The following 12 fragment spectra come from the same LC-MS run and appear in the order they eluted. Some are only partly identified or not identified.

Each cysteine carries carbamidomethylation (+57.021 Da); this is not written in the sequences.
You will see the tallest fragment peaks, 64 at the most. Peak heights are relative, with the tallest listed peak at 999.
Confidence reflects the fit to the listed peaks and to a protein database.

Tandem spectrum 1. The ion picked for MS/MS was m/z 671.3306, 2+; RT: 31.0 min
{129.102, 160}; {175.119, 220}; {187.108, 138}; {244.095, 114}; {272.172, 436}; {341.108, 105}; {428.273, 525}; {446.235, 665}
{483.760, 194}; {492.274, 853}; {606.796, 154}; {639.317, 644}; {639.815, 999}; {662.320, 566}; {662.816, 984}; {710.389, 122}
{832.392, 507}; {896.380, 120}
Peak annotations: no ion series assigned
Peptide: none found

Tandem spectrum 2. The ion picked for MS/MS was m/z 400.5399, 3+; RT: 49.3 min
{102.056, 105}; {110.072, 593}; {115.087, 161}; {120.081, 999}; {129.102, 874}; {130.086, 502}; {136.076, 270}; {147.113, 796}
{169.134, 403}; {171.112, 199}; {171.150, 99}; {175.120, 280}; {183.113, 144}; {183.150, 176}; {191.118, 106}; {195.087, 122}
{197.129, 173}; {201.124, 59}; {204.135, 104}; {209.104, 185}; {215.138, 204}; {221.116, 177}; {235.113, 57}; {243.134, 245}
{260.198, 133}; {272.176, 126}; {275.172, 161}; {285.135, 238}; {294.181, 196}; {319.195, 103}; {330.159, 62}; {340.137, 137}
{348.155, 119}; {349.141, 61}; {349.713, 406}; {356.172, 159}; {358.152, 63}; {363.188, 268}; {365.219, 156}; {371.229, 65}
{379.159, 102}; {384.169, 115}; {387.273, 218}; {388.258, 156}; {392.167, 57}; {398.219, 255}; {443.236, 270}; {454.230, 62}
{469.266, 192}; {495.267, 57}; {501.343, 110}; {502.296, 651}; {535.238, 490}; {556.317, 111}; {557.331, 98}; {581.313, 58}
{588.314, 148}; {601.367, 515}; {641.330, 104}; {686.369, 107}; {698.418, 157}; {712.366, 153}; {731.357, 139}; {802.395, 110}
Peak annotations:
y1 147.113
y2 294.181
y3 365.219
y3++ 183.113
y5 641.330
y6 712.366
y1-H2O 129.102
y1-NH3 130.086
AFE internal 348.155
HAF internal 356.172
imm E 102.056
imm H 110.072
imm F 120.081
Peptide: RHGHAFEAFK
Reliability: favoured

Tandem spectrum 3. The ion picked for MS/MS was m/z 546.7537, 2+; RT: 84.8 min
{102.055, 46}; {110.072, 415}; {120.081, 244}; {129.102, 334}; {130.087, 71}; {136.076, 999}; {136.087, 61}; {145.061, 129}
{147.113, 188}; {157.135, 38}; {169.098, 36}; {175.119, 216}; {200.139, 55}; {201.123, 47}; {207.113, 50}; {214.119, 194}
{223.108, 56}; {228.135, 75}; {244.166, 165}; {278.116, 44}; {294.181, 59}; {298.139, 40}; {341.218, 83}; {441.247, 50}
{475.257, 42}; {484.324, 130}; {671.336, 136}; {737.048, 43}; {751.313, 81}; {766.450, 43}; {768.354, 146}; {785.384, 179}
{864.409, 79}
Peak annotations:
y1 147.113
y2 294.181
y3 441.247
y5 671.336
y6 785.384
b2 145.061
y1-H2O 129.102
y1-NH3 130.087
y6-NH3 768.354
imm E 102.055
imm F 120.081
imm Y 136.076
Peptide: GSYNTEFFK
Reliability: probable
Modified residues: none | Precursor mass error: +0.4 ppm | Backbone bonds with an ion: 6 of 8 | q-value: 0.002

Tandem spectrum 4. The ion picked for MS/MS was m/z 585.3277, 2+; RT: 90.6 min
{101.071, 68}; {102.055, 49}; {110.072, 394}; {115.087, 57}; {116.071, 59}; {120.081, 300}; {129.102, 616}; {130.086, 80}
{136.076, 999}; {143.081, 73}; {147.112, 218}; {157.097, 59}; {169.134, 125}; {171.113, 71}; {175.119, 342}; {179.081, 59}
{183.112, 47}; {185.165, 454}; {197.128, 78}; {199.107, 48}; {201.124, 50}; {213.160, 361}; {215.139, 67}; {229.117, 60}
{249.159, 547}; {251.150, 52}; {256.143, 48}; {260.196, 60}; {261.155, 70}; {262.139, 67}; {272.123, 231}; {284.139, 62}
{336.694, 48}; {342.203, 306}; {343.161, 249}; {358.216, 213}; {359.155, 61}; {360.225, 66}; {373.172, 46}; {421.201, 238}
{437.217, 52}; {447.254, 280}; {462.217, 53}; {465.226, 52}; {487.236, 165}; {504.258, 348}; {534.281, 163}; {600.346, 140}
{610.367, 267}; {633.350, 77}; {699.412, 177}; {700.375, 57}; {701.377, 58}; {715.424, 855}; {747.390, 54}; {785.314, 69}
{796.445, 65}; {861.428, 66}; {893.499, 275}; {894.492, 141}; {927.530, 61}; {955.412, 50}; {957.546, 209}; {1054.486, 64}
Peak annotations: no ion series assigned
Peptide: none found

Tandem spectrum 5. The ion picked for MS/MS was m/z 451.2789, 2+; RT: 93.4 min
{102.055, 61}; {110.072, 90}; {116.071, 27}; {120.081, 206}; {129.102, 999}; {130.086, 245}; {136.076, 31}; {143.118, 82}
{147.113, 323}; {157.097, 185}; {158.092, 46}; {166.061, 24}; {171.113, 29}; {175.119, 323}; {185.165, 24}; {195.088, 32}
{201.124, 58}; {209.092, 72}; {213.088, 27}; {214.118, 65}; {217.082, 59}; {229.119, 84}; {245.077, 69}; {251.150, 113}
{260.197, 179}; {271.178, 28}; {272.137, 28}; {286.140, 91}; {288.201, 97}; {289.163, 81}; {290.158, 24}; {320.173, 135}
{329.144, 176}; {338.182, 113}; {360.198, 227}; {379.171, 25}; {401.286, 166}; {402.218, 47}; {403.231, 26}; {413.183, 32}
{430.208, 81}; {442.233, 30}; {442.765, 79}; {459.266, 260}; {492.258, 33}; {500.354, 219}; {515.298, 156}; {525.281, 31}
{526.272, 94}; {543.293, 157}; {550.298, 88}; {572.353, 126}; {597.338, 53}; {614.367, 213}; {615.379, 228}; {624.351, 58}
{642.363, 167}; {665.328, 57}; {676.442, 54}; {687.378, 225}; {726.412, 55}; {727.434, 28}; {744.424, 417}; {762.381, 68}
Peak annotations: no ion series assigned
Peptide: not identified
Part of the spectrum fits: GVEDVILR (2+, m/z 450.76): b2 157.097, y1 175.119, b3 286.140, y2 288.201, y3 401.286, y4 500.354, y5 615.379, y6 744.424

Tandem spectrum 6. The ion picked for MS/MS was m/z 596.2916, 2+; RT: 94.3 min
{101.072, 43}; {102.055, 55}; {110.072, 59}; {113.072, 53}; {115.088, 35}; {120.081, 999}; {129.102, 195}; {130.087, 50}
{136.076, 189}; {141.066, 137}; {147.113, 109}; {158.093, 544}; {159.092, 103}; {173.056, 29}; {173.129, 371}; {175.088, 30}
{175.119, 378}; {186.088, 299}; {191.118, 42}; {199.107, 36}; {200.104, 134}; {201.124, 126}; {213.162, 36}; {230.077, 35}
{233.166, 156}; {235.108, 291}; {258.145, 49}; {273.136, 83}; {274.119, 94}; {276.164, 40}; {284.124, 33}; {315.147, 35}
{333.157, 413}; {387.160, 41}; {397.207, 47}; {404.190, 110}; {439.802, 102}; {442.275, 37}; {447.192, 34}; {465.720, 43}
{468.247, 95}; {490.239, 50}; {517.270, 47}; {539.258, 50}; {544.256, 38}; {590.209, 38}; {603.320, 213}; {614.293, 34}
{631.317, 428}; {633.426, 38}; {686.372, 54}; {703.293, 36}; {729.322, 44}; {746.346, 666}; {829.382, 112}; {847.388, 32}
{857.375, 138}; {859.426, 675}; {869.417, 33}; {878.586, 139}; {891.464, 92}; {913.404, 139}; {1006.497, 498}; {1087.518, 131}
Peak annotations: no ion series assigned
Peptide: none found

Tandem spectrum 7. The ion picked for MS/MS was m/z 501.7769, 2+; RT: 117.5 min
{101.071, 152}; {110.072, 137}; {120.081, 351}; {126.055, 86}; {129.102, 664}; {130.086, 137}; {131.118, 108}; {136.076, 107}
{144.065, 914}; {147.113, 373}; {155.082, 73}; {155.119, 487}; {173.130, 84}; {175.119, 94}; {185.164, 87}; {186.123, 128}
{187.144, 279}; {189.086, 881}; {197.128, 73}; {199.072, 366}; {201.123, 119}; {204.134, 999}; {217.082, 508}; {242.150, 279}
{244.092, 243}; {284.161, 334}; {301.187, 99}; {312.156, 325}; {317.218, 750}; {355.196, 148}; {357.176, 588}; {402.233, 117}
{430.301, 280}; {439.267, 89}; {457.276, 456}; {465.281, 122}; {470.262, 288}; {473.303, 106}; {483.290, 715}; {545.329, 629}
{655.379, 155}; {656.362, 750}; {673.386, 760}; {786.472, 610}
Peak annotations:
y1 147.113
y3 317.218
y5 545.329
y6 673.386
y7 786.472
b2 217.082
y1-H2O 129.102
y1-NH3 130.086
y6-H2O 655.379
y6-NH3 656.362
b2-H2O 199.072
b3-H2O 312.156
a2 189.086
SI-CO internal 173.130
SI internal 201.123
IQ internal 242.150
QEV internal 357.176
IQEV internal 470.262
imm Q 101.071
Peptide: ESIQEVGLK
Reliability: probable
Modified residues: none | Precursor mass error: -0.1 ppm | Backbone bonds with an ion: 5 of 8 | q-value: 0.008

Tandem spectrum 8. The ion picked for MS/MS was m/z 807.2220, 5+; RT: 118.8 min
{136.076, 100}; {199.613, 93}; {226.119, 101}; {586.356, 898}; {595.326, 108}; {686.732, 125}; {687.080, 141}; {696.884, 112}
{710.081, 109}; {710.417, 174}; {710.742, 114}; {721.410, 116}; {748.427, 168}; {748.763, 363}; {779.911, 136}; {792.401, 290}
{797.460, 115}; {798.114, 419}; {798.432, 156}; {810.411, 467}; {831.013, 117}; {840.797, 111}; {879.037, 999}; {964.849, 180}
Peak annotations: no ion series assigned
Peptide: no reliable match

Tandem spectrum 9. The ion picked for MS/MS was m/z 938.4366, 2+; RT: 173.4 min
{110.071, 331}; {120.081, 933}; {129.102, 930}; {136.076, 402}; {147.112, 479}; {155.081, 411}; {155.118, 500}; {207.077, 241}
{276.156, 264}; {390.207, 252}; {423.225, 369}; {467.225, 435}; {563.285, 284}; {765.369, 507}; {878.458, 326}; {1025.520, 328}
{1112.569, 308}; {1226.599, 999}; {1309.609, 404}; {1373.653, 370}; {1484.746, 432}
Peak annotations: no ion series assigned
Peptide: unknown

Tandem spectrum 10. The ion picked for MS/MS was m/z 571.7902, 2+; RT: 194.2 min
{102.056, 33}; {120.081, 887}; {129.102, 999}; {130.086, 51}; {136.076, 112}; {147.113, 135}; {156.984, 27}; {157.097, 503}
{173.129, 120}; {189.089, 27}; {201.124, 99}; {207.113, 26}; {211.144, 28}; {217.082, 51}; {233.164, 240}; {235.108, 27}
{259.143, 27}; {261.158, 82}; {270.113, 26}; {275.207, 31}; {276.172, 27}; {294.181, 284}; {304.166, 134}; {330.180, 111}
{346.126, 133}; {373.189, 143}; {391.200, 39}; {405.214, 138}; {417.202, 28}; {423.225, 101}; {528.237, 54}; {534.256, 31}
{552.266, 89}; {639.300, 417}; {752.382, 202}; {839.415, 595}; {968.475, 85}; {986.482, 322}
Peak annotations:
y2 304.166
y3 391.200
y8 986.482
b6 752.382
b7 839.415
b8 968.475
y3-H2O 373.189
imm E 102.056
imm F 120.081
Peptide: RFFGFPSER
Reliability: outside chance

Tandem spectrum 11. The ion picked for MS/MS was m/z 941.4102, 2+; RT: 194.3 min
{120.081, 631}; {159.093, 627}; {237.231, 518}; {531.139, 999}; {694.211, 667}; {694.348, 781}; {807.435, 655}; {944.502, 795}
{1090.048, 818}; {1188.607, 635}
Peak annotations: no ion series assigned
Peptide: no reliable match

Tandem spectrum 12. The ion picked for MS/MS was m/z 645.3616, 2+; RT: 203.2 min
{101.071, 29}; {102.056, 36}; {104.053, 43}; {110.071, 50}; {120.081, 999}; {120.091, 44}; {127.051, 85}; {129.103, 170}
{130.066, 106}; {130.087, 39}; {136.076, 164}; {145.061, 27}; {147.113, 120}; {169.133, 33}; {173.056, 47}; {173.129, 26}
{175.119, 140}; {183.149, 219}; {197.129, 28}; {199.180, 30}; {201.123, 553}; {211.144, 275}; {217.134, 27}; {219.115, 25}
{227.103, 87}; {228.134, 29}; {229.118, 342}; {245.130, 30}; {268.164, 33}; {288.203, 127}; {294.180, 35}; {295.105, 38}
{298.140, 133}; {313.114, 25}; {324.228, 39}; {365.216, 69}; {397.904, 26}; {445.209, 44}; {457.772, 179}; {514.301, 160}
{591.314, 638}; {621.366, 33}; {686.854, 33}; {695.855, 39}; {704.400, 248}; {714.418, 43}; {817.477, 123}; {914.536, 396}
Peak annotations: no ion series assigned
Peptide: no reliable match

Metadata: Digestion of the proteins employed trypsin. For these measurements the instrument was Q Exactive.